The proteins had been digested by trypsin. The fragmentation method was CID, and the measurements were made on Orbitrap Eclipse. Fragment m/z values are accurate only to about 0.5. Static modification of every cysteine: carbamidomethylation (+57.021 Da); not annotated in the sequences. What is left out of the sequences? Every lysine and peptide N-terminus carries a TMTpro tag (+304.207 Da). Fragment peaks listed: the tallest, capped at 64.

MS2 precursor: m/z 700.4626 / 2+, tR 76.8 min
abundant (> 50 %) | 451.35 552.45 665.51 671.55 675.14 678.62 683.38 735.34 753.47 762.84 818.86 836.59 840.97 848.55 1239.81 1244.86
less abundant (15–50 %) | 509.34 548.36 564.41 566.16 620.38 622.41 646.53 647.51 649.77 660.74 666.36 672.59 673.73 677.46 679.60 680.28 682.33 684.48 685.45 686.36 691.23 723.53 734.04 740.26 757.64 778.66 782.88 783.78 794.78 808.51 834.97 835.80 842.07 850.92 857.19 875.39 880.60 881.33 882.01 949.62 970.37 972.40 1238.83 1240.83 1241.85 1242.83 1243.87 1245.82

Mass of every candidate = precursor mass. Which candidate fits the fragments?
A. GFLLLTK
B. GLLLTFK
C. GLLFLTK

GFLLLTK, candidate A. Matched b and y ions: 9 for A, 2 for B and 6 for C.

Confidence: probable
Ion assignments: 451.35 = y1, 509.34 = b2, 552.45 = y2, 622.41 = b3, 665.51 = y3, 666.36 = y3 13C, 778.66 = y4, 848.55 = b5, 949.62 = b6